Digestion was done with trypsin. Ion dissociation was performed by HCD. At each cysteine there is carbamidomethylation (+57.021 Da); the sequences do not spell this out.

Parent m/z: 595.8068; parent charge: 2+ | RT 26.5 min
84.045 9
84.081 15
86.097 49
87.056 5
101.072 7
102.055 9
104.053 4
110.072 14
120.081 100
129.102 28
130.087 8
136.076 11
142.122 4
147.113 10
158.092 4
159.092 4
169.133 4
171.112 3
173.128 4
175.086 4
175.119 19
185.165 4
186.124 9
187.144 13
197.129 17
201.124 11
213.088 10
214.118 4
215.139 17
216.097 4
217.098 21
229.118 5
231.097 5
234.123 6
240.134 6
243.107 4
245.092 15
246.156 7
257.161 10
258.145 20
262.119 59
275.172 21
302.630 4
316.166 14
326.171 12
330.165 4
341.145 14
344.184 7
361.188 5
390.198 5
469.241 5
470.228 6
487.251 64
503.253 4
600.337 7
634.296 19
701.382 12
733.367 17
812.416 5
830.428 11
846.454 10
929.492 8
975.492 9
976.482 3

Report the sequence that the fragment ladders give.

Precursor at m/z 595.8068 and 2+, hence neutral mass 1189.599 Da.

The y-ion series, read from the C-terminus, with a start of 19.018 (water plus a proton):
y1 147.113: +128.095 = K
y2 275.172: +128.059 = Q
y3 390.198: +115.026 = D
y4 487.251: +97.053 = P
y5 600.337: +113.086 = L/I
y6 701.382: +101.045 = T
y7 830.428: +129.046 = E
y8 929.492: +99.064 = V
Subtracting the last y ion from MH+: 261.11 = maybe F + N; order not shown

b ladder, starting at 1.007 for a proton, read from the N-terminus:
b2 262.119: +261.112 = maybe F + N; order not shown
b3 361.188: +99.069 = V

Combined: [gap 261.112]VETLPDQK. These steps give only the mass of each gap. L stands for leucine or isoleucine, which have the same mass.

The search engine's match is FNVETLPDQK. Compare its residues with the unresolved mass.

FN accounts for the 261.112 gap (calc. 261.111).
Calculated mass 1189.598 Da; observed 1189.599 Da.

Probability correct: 0.99
Fragment matches: 84.05: Imm-E-H2O; 84.08: Imm-K-NH3; 86.10: Imm-L/I; 87.06: Imm-N; 101.07: Imm-Q; 102.06: Imm-E; 120.08: Imm-F; 129.10: y1-H2O; 130.09: y1-NH3; 147.11: y1; 186.12: int(NV-CO); 187.14: int(TL-CO); 197.13: int(TL-H2O); 201.12: int(VE-CO); 213.09: int(PD); 214.12: int(NV); 215.14: int(TL); 229.12: int(VE); 231.10: int(ET); 234.12: a2; 245.09: b2-NH3; 257.16: y2-H2O; 258.15: y2-NH3; 262.12: b2; 275.17: y2; 326.17: int(LPD); 330.17: int(VET); 341.15: int(PDQ); 344.18: int(ETL); 361.19: b3; 390.20: y3; 469.24: y4-H2O; 470.23: y4-NH3; 487.25: y4; 600.34: y5; 701.38: y6; 812.42: y7-H2O; 830.43: y7; 929.49: y8